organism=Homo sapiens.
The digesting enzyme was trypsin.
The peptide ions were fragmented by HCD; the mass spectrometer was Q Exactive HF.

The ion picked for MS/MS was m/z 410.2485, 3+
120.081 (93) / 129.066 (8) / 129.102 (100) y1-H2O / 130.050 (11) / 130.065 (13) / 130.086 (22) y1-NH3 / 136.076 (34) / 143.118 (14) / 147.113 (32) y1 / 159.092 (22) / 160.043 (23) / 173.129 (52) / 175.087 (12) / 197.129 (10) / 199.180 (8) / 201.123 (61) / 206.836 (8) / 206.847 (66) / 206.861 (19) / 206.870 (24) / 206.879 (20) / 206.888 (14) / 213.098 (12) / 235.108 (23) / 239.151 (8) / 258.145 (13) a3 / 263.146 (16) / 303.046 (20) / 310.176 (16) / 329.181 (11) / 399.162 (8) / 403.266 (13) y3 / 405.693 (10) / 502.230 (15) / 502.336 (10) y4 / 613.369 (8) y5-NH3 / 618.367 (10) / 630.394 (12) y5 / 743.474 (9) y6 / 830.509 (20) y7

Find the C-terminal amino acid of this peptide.
Lysine (K).

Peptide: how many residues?
The peptide has 11 residues.

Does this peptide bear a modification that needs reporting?
No reportable modification.

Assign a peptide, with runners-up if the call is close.
DGLISLQVKQK
Confidence: 0.99

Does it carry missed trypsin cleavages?
Missed cleavages: 1; C-terminal to K9.

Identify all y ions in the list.
y1, y3, y4, y5, y6 and y7.